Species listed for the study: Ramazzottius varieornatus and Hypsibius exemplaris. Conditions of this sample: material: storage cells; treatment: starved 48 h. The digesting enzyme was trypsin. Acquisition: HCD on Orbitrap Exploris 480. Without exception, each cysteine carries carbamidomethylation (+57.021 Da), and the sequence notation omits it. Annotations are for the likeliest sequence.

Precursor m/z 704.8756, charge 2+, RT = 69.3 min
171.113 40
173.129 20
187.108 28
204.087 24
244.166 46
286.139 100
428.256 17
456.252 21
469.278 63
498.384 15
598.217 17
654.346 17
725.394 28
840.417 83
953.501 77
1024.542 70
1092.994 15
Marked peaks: 244.17 (y2 +PK), 469.28 (y5 +PGA), 725.39 (y8 +AAN), 840.42 (y9 +D), 953.50 (y10 +I), 1024.54 (y11 +A), 171.11 (b2 +GL), 286.14 (b3 +D)
Call: GLDVAIDAANPGAPK
P(correct): 99%
Other contenders: none close
Backbone bonds with an ion: 8 of 14
Protein match: Enoyl reductase (ER) domain-containing protein (RvY_04203-1, A0A1D1UQV3)
Taxon: Ramazzottius varieornatus
Precursor neutral mass: 1407.737 Da
Residues whose order the peaks leave open: G1-L2, A8-N10, P11-A13, P14-K15